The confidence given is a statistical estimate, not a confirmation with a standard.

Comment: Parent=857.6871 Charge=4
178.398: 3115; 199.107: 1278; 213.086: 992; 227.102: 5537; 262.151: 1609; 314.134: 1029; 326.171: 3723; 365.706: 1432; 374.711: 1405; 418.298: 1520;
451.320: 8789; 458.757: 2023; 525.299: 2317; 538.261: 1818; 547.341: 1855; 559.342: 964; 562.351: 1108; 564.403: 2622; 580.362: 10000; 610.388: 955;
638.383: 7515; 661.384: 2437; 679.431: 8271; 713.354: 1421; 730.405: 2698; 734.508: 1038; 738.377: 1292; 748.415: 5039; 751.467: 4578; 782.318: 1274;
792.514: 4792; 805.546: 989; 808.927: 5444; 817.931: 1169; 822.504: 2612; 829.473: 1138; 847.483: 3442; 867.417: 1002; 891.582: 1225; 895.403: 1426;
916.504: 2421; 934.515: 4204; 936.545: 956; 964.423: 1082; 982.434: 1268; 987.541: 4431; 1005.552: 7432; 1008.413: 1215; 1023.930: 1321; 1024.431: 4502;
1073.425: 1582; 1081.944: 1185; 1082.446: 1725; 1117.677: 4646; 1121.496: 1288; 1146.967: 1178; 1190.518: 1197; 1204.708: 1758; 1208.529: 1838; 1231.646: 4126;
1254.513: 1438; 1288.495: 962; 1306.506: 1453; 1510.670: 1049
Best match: [+304.2071]-LENSVSAPEPDIS[+79.9663]EEELSPEVIVEK[+304.2071]
Certainty: leaning
Could also be: [+304.2071]-LENSVSAPEPDISEEELS[+79.9663]PEVIVEK[+304.2071] (doubtful)
Localization is not certain.
Protein match: Zinc finger protein 184 (ZNF184, Q99676)
Position in protein: 105-129
Observed mass: 3426.719 Da
Explained peaks (first sequence):
- 199.107: int. PE-28
- 213.086: int. PD
- 227.102: int. PE
- 314.134: int. SPE
- 326.171: int. PDI
- 418.298: b1
- 451.320: y1
- 547.341: b2
- 559.342: y7^2+
- 562.351: y2-18
- 580.362: y2
- 661.384: b3
- 679.431: y3
- 730.405: b4-18
- 748.415: b4
- 792.514: y4
- 829.473: b5-18
- 847.483: b5
- 891.582: y5
- 916.504: b6-18
- 934.515: b6
- 987.541: b7-18
- 1005.552: b7
- 1117.677: y7
- 1204.708: y8
- 1231.646: b9

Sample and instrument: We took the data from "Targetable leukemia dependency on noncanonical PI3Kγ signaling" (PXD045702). The sample derives from Homo sapiens. Recorded for this sample: extract: phosphopeptide enrichment (Fe-NTA). The proteins underwent trypsin digestion. Instrument: Orbitrap Fusion Lumos; fragmentation: HCD.